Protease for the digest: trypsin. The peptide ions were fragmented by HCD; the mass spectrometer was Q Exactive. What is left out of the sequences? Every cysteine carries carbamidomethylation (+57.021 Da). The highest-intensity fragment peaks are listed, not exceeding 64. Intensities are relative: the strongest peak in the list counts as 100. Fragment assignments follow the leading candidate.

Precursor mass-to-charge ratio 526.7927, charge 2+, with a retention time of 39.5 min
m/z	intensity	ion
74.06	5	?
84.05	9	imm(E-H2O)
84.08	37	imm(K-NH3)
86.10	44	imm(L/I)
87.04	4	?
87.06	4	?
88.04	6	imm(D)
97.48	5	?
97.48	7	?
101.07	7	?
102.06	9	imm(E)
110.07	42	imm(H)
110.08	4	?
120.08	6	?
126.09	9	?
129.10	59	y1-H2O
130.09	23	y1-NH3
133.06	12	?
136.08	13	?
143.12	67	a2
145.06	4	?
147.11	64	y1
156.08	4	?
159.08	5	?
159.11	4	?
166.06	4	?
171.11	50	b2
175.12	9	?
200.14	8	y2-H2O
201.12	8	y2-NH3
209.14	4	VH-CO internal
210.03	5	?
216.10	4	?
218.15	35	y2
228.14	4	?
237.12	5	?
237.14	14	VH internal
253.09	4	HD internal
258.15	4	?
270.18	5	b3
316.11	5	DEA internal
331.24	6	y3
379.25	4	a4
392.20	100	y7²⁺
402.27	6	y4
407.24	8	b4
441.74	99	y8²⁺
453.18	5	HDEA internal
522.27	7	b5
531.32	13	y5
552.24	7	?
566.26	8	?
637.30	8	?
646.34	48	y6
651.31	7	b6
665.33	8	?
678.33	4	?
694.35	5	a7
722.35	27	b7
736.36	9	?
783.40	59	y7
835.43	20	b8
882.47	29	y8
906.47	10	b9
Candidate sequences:
1) GIVHDEALAK (near certain)
Modified residues: none
Molecular formula: C46H77N13O15
Precursor mass error: +4.4 ppm
Intensity explained: 85%
Bond coverage: 8 of 9
Order not shown by the fragments: G1-I2